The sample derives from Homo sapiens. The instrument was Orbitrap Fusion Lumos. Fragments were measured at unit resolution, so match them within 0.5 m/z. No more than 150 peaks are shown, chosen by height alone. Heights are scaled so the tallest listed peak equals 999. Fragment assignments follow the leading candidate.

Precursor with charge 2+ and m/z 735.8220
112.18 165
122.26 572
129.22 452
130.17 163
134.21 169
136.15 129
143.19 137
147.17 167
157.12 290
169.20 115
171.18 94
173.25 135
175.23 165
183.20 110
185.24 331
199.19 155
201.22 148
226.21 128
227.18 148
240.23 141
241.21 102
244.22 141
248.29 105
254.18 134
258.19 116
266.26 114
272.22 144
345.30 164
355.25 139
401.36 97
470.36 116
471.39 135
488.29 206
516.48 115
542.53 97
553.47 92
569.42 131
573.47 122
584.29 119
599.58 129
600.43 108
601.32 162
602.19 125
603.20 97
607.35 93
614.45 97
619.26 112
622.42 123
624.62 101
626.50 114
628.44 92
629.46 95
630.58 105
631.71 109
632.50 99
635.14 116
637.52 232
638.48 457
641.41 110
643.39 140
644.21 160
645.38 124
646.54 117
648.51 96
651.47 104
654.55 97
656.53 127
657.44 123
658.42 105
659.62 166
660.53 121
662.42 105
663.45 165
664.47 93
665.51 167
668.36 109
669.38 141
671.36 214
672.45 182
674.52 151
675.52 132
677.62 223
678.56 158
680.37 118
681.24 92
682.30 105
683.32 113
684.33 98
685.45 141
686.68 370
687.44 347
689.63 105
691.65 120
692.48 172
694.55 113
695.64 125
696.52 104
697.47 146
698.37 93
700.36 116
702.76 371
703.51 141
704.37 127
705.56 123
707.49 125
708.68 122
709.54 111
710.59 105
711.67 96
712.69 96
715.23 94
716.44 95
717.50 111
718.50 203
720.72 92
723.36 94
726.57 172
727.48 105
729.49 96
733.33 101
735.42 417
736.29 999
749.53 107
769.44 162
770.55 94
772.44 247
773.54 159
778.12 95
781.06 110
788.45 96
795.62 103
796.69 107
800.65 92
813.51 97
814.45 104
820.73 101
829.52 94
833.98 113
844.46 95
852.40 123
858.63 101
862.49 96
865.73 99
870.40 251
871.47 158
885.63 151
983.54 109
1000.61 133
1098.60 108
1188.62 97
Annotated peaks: y1 at 147.17, y2 at 248.29, y3 at 345.30, y6 at 698.37, y7 at 769.44, y8 at 870.40, y9 at 983.54, y10 at 1098.60, y13^2 at 692.48, b2 at 185.24, b3 at 272.22, b5 at 488.29, b6 at 601.32, y1-H2O at 129.22, y5-H3PO4 at 471.39, y6-H2O at 680.37, y7-H3PO4 at 671.36, y8-H3PO4 at 772.44, y9-H3PO4 at 885.63, y10-H3PO4 at 1000.61, y12-H3PO4 at 1188.62, b3-H2O at 254.18, b4-H2O at 355.25, b5-H2O at 470.36, a2 at 157.12, a3 at 244.22, precursor-H3PO4^2 at 686.68, precursor-H2O^2 at 726.57, y7 M+1 at 770.55, y8-H3PO4 M+1 at 773.54, y8 M+1 at 871.47
Best match: SPSTDITAEGS[+79.9663]PTK
Estimated probability: 0.99
Lower-ranked matches: none
Modifications: phosphorylation on S11 | Elemental formula: C57H96N15O28P | Precursor mass error: +0.5 ppm | Share of listed intensity explained: 25% | Observed mass: 1469.629 Da